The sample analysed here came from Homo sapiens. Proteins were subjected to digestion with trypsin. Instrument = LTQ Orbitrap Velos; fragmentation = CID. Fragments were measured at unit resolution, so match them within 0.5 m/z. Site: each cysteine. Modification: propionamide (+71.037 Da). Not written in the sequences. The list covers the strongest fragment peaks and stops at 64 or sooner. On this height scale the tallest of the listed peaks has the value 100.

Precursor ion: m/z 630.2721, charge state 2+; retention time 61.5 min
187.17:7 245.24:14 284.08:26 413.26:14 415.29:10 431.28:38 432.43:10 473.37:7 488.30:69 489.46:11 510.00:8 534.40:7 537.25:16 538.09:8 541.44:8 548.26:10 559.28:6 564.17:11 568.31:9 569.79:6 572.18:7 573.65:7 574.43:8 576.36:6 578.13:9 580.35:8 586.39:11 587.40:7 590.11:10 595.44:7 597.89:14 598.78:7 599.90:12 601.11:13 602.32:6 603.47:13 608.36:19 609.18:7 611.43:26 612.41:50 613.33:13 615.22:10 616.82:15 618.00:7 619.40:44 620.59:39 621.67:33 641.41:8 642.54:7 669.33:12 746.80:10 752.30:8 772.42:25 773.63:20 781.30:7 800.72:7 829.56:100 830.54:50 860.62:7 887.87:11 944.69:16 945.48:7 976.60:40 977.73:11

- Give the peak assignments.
  187.17 (b2) | 284.08 (y2) | 413.26 (b4-18 or y3-18) | 415.29 (y7^2+) | 431.28 (b4 or y3) | 488.30 (y4) | 489.46 (y4 isotope) | 619.40 (y5) | 641.41 (b6) | 772.42 (b7) | 829.56 (y7) | 830.54 (y7 isotope) | 944.69 (y8) | 976.60 (b9) | 977.73 (b9 isotope)

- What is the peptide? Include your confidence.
  1) ADEDPIMGFHQ	very high